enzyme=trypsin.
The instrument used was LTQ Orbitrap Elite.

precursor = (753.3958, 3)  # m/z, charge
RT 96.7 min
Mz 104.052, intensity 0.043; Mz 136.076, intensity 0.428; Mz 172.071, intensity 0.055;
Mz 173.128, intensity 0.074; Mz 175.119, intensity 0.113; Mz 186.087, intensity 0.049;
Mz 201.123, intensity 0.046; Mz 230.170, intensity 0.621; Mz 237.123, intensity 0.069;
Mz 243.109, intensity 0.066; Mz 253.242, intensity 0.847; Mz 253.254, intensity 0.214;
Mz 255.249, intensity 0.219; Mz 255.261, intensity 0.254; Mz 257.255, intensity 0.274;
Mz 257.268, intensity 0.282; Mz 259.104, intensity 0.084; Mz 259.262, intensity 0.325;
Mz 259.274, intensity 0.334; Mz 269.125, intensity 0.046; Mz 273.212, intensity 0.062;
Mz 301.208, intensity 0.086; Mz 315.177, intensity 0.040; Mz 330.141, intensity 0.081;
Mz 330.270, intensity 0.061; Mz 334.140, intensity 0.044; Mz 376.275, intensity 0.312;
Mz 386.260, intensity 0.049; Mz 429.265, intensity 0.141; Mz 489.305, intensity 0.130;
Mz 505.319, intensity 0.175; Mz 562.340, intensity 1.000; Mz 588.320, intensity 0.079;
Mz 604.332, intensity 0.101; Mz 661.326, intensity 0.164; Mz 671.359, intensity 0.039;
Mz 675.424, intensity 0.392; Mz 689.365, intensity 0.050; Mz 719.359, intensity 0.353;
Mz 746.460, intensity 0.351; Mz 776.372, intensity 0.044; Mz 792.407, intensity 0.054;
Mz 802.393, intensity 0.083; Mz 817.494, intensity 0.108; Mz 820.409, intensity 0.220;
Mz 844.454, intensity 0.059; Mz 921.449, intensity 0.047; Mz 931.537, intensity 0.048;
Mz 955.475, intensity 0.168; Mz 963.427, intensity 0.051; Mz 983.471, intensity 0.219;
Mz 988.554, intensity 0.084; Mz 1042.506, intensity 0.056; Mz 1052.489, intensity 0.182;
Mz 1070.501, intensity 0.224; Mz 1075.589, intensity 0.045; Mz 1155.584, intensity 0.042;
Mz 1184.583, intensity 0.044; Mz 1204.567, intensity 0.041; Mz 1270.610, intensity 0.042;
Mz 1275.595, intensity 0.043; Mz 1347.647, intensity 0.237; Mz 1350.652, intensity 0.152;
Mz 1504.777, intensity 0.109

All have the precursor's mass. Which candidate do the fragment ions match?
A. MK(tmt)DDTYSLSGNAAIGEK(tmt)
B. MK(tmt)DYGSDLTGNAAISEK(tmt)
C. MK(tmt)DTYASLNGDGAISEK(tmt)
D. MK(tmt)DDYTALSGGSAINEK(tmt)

Answer: A, MK(tmt)DDTYSLSGNAAIGEK(tmt).

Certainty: confident, 99%
Assignments:
| m/z | ion |
|---|---|
| 104.052 | imm. M |
| 136.076 | imm. Y |
| 172.071 | int(GN) |
| 173.128 | int(SL-CO) |
| 186.087 | int(NA) |
| 201.123 | int(SL) |
| 230.170 | cleaved tag |
| 243.109 | int(GNA) |
| 259.104 | int(SGN) |
| 330.141 | int(SGNA) |
| 376.275 | y1 |
| 489.305 | b2 |
| 505.319 | y2 |
| 562.340 | y3 |
| 588.320 | int(K(tmt)DD) |
| 604.332 | b3 |
| 675.424 | y4 |
| 689.365 | int(K(tmt)DDT) |
| 719.359 | b4 |
| 746.460 | y5 |
| 792.407 | a5 |
| 802.393 | b5-H2O |
| 817.494 | y6 |
| 820.409 | b5 |
| 931.537 | y7 |
| 955.475 | a6 |
| 983.471 | b6 |
| 988.554 | y8 |
| 1042.506 | a7 |
| 1052.489 | b7-H2O |
| 1070.501 | b7 |
| 1075.589 | y9 |
| 1270.610 | b9 |